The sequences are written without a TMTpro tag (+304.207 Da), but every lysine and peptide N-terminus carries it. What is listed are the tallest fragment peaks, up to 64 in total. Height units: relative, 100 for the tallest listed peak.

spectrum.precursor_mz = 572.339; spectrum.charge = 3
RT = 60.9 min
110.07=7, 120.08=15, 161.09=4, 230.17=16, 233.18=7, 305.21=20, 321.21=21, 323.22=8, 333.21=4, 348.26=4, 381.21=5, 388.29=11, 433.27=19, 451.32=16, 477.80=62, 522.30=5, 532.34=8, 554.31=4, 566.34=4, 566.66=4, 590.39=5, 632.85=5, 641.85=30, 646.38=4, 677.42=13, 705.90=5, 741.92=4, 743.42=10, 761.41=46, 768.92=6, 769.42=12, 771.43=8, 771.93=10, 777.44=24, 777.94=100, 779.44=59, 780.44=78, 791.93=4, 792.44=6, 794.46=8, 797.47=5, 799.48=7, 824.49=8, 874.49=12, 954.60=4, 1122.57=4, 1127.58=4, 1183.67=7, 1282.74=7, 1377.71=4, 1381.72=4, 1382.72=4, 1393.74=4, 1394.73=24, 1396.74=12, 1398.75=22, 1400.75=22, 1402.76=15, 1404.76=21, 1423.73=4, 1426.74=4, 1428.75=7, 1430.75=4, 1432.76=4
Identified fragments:
y1	451.32
y5	954.60
y5 2+	477.80
y7	1183.67
y8	1282.74
b1	433.27
b2	532.34
b3	646.38
b4	761.41
b5	874.49
b8 2+	632.85
y2-NH3	590.39
y3-NH3	677.42
y4-NH3	824.49
parent-H2O 3+	566.34
parent-NH3 3+	566.66
Imm-F	120.08
whole tag	305.21
Match: QVNDLFSRK (0.99)
Mods: only the fixed ones
Chemical formula: C64[13C]14H129N17[15N]4O21
Monoisotopic mass: 1714.0023 Da
Matched intensity: 29%
Cleavages seen: 6 of 8
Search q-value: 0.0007
Measured neutral mass: 1713.995 Da

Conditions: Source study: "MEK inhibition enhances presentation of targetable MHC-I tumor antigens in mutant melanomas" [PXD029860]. Sample from Homo sapiens. Sample conditions: strain: SK-MEL-28; material: melanoma cells. Digestion: trypsin. Spectra from Orbitrap Exploris 480, fragmentation method HCD.